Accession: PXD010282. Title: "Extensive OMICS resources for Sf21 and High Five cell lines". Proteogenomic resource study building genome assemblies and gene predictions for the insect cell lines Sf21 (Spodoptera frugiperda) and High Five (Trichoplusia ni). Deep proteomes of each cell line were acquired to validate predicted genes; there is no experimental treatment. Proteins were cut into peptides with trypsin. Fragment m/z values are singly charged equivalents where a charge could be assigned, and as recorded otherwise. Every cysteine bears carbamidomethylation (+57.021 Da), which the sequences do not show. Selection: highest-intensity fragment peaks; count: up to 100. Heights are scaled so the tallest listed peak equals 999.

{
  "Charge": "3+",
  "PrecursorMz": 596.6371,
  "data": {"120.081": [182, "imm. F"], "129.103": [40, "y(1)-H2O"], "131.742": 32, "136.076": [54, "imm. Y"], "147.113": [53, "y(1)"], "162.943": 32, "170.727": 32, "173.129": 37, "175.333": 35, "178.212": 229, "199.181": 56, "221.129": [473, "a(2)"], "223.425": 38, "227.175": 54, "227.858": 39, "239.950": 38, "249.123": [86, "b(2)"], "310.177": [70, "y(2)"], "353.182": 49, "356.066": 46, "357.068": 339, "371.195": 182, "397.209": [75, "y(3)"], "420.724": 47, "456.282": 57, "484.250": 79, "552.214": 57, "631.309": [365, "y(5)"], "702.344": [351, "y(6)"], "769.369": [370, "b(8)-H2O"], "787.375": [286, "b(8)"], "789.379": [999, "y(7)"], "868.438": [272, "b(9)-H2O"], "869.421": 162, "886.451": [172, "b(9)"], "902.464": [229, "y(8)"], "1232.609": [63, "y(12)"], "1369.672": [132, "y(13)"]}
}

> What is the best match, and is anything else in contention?
TFVAHSGSVLSAFSSYK, secure

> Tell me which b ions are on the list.
b2, b8 and b9.

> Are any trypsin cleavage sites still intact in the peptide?
No.